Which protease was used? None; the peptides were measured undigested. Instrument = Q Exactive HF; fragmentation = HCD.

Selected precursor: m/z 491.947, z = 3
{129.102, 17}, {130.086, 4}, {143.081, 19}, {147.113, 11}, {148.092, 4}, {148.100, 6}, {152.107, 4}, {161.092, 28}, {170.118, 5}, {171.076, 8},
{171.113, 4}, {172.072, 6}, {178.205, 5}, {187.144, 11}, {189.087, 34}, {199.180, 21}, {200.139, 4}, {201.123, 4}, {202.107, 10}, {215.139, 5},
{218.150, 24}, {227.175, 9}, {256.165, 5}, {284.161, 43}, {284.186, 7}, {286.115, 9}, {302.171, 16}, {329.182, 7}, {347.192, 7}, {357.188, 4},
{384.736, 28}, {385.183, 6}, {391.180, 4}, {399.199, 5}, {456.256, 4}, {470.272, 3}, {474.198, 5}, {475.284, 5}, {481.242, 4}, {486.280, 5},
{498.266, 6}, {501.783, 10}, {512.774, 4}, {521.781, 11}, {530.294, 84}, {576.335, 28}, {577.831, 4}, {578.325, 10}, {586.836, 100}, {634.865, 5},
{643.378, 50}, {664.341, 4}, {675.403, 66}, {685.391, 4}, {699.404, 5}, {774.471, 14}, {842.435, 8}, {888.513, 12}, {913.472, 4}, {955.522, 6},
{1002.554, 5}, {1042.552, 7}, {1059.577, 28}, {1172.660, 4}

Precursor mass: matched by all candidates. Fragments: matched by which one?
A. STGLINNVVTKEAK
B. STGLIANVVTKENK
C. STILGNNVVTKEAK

C, namely STILGNNVVTKEAK. Matched ions (b and y): 12 for A, 5 for B and 17 for C.

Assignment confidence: very high, 99%
Annotated peaks: 147.113: y1 +K, 218.150: y2 +A, 347.192: y3 +E, 475.284: y4 +K, 576.335: y5 +T, 675.403: y6 +V, 774.471: y7 +V, 888.513: y8 +N, 1002.554: y9 +N, 501.783: y9++, 1059.577: y10 +G, 530.294: y10++, 1172.660: y11 +L, 586.836: y11++, 643.378: y12++ +I, 189.087: b2 +ST, 302.171: b3 +I, 129.102: y1-H2O, 130.086: y1-NH3, 200.139: y2-H2O, 201.123: y2-NH3, 329.182: y3-H2O, 1042.552: y10-NH3, 521.781: y10-NH3++, 577.831: y11-H2O++, 578.325: y11-NH3++, 634.865: y12-NH3++, 685.391: y13-NH3++, 171.076: b2-H2O, 284.161: b3-H2O, 161.092: a2, 171.113: int(LG), 172.072: int(GN), 187.144: int(TI-CO), 199.180: int(IL-CO), 215.139: int(TI), 227.175: int(IL), 286.115: int(GNN), 385.183: int(GNNV), 399.199: int(LGNN)